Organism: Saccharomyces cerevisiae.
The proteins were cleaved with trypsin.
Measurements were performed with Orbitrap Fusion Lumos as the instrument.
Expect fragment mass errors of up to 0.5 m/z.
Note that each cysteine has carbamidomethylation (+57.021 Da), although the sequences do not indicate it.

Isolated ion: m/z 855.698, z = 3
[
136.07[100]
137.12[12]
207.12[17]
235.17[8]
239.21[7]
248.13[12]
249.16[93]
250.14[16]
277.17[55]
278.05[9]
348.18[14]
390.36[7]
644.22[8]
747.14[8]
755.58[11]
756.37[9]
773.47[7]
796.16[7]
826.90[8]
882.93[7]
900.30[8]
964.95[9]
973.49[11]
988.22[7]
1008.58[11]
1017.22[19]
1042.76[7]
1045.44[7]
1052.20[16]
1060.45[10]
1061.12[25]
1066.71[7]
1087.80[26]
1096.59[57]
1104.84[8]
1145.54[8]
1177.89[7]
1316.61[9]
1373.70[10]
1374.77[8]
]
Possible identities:
* LYASSFSSNHGPSSGS[+79.9663]FEEEHTK | tentative, 40%
* LYASSFSSNHGPSSGSFEEEHT[+79.9663]K | doubtful, 20%
* LYASSFSSNHGPSS[+79.9663]GSFEEEHTK | doubtful, 20%
* LYASSFSSNHGPS[+79.9663]SGSFEEEHTK | doubtful, 15%
The doubt is over which residue is modified.
Protein match: Protein SLG1 (SLG1, P54867)
Taxon: Saccharomyces cerevisiae
Measured neutral mass: 2564.072 Da
Fragment assignments for the leading candidate: 136.07 is immonium Y, 248.13 is y2, 249.16 is a2, 277.17 is b2, 348.18 is b3, 773.47 is b21^3+, 900.30 is y17-H3PO4^2+, 973.49 is y18-H3PO4^2+, 988.22 is y8-H3PO4, 1017.22 is y19-H3PO4^2+ or b19-H2O^2+, 1045.44 is y9-H3PO4, 1060.45 is y20-H3PO4^2+, 1177.89 is y22-H3PO4^2+, 1316.61 is y12-H3PO4, 1373.70 is y13-H3PO4, 1374.77 is y13-H3PO4 13C